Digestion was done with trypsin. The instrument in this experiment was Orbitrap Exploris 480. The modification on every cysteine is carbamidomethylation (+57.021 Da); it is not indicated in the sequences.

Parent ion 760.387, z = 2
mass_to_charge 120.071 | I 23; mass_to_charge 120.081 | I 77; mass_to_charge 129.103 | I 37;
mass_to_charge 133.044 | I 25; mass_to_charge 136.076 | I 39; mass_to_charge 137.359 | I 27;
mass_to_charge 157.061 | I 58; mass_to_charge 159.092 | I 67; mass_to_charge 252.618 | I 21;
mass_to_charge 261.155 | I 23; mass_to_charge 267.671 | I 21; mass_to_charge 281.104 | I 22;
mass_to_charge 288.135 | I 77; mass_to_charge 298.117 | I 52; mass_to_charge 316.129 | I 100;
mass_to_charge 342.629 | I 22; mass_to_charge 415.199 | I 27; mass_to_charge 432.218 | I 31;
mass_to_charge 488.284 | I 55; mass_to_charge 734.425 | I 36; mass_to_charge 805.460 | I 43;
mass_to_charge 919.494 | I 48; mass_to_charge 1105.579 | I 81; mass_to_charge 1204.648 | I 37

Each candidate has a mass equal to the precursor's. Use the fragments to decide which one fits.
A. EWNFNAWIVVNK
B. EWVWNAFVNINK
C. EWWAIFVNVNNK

Answer B: EWVWNAFVNINK. Matched b and y ions stand at 3 for A, 9 for B and 3 for C.

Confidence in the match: 99%
Peaks accounted for:
| m/z | ion |
|---|---|
| 261.155 | y2 |
| 488.284 | y4 |
| 734.425 | y6 |
| 805.460 | y7 |
| 919.494 | y8 |
| 1105.579 | y9 |
| 1204.648 | y10 |
| 316.129 | b2 |
| 415.199 | b3 |
| 129.103 | y1-H2O |
| 298.117 | b2-H2O |
| 288.135 | a2 |
| 120.081 | immonium F |
| 159.092 | immonium W |